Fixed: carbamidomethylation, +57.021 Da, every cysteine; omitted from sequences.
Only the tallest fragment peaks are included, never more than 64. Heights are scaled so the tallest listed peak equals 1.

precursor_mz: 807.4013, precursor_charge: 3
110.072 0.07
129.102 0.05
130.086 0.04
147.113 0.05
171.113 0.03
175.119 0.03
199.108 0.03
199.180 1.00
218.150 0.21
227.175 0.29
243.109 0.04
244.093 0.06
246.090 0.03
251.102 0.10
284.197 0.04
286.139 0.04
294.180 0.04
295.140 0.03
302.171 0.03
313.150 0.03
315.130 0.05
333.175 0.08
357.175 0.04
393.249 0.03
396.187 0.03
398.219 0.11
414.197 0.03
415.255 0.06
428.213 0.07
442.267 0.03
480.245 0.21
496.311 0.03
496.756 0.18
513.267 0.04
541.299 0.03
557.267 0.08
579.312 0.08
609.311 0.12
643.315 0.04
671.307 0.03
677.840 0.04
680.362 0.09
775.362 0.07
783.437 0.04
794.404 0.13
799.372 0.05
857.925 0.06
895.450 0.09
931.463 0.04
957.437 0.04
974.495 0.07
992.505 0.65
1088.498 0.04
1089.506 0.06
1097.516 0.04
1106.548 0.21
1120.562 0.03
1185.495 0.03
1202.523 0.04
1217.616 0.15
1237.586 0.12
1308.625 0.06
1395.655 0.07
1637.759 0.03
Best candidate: LIGDAAK[GG]NQSAMNPTNTVFDAK
Certainty: 99%
Molecular formula: C102H166N30O36S
Theoretical neutral mass: 2419.1802 Da
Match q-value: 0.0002
Observed mass: 2419.182 Da
Peaks accounted for: 199.180 a2; 992.505 y9; 227.175 b2; 218.150 y2; 1106.548 y10; 480.245 y4; 496.756 y9²⁺; 794.404 y7; 1237.586 y11; 895.450 y8; 680.362 y6; 333.175 y3; 579.312 y5; 1395.655 y13; 974.495 y9-H2O; 1308.625 y12; 244.093 internal-GDA; 129.102 y1-H2O; 315.130 internal-GDAA; 147.113 y1; 357.175 internal-IGDA; 1097.516 y20²⁺; 783.437 b7; 1088.498 y20-H2O²⁺; 130.086 y1-NH3; 286.139 internal-IGD; 284.197 b3; 513.267 b9²⁺; 243.109 internal-NQ; 246.090 internal-MN; 414.197 internal-PTNT; 1637.759 y15; 541.299 b6; 171.113 internal-IG; 295.140 internal-NPT-H2O; 313.150 internal-NPT; 199.108 internal-PT

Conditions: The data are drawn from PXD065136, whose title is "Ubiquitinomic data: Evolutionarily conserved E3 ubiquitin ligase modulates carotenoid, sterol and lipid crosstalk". Origin (species): Phaffia rhodozyma. Experimental condition: strain: CBS 6938; genotype: wild type; material: cells; time: 12 h culture; extract: K-ε-GG ubiquitin remnant peptide enrichment. The proteins had been digested by trypsin. The instrument in this experiment was Q Exactive HF-X; ions were fragmented by HCD.